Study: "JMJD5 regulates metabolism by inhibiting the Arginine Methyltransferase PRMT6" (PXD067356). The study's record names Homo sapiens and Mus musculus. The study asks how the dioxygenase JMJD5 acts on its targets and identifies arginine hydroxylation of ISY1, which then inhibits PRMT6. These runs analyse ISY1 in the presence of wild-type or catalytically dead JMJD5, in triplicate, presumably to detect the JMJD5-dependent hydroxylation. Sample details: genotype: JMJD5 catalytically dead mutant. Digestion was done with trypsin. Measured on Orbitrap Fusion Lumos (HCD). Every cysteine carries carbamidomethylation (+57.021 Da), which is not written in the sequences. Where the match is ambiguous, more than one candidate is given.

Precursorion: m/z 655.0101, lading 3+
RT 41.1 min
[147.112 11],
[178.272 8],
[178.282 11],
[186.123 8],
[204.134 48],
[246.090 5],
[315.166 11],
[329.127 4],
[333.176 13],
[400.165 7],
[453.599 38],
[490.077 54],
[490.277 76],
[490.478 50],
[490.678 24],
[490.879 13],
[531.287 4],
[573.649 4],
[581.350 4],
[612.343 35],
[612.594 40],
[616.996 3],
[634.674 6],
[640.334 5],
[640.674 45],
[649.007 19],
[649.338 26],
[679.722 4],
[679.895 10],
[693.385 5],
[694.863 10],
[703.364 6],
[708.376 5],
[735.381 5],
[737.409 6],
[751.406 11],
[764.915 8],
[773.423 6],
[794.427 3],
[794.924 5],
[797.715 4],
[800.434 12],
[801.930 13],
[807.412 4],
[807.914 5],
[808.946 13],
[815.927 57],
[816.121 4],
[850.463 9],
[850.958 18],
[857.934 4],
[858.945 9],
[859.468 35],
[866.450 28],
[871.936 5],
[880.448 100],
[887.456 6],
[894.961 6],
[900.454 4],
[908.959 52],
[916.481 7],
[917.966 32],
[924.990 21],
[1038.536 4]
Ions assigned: 147.112 y(1) +K, 204.134 y(2) +G, 333.176 y(3) +E, 703.364 y(6) +QLE, 773.423 y(13)++, 808.946 y(14)++ +A, 859.468 y(15)++ +T, 924.990 y(16)++ +M, 616.996 y(16)+++, 246.090 b(2) +(+43.01)-AM, 531.287 b(9)++, 694.863 b(12)++ +QAQ, 751.406 b(13)++ +L, 815.927 b(14)++ +E, 880.448 b(15)++ +E, 908.959 b(16)++ +G, 186.123 y(2)-H2O, 315.166 y(3)-H2O, 708.376 y(12)-NH3++, 764.915 y(13)-NH3++, 800.434 y(14)-NH3++, 850.463 y(15)-H2O++, 850.958 y(15)-NH3++, 916.481 y(16)-NH3++, 329.127 b(3)-H2O, 400.165 b(4)-H2O, 887.456 b(8)-H2O, 807.412 b(14)-NH3++, 871.936 b(15)-NH3++, 900.454 b(16)-NH3++, 649.007 parent-H2O+++, 649.338 parent-NH3+++, 807.914 b(14)-NH3++ isotope
Putative peptide: (+43.01)-AMTALARFRQAQLEEGK
Est. probability: 80%
Close rivals: n/a